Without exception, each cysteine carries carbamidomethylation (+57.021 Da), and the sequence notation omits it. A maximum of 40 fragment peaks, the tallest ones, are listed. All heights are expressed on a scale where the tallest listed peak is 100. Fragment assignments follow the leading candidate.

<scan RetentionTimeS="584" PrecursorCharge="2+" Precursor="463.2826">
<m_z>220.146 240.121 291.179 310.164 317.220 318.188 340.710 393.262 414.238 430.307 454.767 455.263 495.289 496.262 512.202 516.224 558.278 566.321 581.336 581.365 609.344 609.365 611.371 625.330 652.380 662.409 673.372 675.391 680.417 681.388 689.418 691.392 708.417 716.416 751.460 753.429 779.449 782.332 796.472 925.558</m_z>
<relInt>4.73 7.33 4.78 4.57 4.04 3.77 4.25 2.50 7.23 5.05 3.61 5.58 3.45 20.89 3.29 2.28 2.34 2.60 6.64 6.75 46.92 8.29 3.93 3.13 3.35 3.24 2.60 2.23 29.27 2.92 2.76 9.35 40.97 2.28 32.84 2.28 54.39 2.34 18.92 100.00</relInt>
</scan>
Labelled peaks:
| m/z | ion |
|---|---|
| 317.220 | y3 +VAK |
| 430.307 | y4 +I |
| 496.262 | b5 |
| 609.344 | b6 +I |
| 708.417 | b7 +V |
| 779.449 | b8 +A |
| 581.365 | y6-NH3 |
| 310.164 | b3-H2O |
| 240.121 | b5-NH3(2+) |
| 691.392 | b7-NH3 |
| 680.417 | a7 |
| 751.460 | a8 |
| 454.767 | parent-NH3(2+) |
| 925.558 | parent |
Top candidate: GNRPAIVAK, 0.98
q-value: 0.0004 | Precursor neutral mass: 924.551 Da

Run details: This one is from Flavobacterium johnsoniae. Outer membrane or OMV proteins digested by FASP with trypsin; nanoLC (C18 Aurora 25 cm, 60 min gradient) on timsTOF Pro with DDA-PASEF. Sample conditions: medium: CYE medium. Digestion enzyme: trypsin. The experiment used timsTOF Pro as its mass spectrometer.